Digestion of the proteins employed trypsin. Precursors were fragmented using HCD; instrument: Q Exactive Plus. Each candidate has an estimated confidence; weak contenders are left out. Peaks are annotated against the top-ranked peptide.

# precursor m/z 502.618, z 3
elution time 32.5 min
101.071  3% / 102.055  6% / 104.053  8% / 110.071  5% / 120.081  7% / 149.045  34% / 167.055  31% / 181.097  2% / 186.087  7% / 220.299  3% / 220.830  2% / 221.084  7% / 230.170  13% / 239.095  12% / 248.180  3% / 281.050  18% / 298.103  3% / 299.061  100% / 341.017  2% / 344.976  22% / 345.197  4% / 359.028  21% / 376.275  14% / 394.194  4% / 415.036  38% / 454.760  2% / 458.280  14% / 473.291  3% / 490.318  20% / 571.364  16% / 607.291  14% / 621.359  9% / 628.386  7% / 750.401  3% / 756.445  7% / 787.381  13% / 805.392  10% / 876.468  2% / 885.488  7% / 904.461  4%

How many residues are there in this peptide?
Peptide length = 9 residues.

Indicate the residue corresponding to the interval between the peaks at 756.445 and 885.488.
The step is 129.043; glutamate (E) has residue mass 129.043 and matches it.

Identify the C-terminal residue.
The residue is lysine (K).

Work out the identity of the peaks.
ion	m/z
y1 +K(tmt)	376.275
y2 +N	490.318
y3 +M	621.359
y4 +E	750.401
b1 +(tmt)-D	345.197
b2 +L	458.280
b3 +I	571.364
b4 +G	628.386
b5 +Q	756.445
b6 +E	885.488
y2-NH3	473.291
Q immonium	101.071
E immonium	102.055
M immonium	104.053
tag ion	230.170

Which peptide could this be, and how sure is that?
{"(tmt)-DLIGQEMNK(tmt)": "confident"}

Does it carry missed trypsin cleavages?
None present.